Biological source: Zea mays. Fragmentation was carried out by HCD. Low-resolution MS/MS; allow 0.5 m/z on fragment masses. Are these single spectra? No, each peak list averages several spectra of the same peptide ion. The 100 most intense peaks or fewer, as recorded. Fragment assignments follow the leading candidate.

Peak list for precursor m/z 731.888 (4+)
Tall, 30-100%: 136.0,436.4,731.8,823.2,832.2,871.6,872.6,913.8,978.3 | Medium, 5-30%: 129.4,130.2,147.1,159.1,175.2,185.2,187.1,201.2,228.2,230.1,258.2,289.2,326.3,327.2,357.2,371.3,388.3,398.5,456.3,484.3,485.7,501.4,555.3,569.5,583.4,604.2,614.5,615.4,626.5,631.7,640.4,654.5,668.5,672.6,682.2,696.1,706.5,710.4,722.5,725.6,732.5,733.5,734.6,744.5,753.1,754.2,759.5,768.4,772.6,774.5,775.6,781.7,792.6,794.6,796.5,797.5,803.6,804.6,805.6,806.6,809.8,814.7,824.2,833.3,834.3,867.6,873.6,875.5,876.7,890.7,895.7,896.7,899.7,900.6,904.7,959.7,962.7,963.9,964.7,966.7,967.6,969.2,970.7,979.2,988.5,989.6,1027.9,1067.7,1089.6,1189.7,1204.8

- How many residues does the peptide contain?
  It has 27 residues.

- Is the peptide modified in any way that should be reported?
  Yes, record carbamidomethylation on C21.

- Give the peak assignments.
  147.1 y1; 289.2 y3; 388.3 y4; 501.4 y5; 614.5 y6; 774.5 y7; 871.6 y8; 436.4 y8^2; 970.7 y9; 485.7 y9^2; 228.2 b2; 456.3 b4; 569.5 b5; 668.5 b6; 796.5 b7; 895.7 b8; 966.7 b9; 1067.7 b10; 1204.8 b11; 696.1 b13^2; 803.6 b15^2; 913.8 b17^2; 978.3 b18^2; 1027.9 b19^2; 201.2 y2-NH3; 371.3 y4-NH3; 794.6 b15-H2O^2; 640.4 a6; 753.1 b14^2 or y21^3; 832.2 b16^2 or y15^2; 136.0 Imm-Y; 615.4 y6 isotope; 775.6 y7 isotope; 797.5 b7 isotope; 872.6 y8 isotope; 896.7 b8 isotope; 967.6 b9 isotope

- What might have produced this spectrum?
  ARDLLVQVATHGENTGYEVPC(cam)LIVAAK
Certainty: 0.99

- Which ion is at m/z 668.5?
  The ion b6 accounts for m/z 668.5: the first 6 residues (ARDLLV), charge 1+.

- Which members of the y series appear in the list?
  y1, y3, y4, y5, y6, y7, y8 and y9.

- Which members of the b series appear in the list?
  b2, b4, b5, b6, b7, b8, b9, b10, b11, b13, b15, b17, b18 and b19.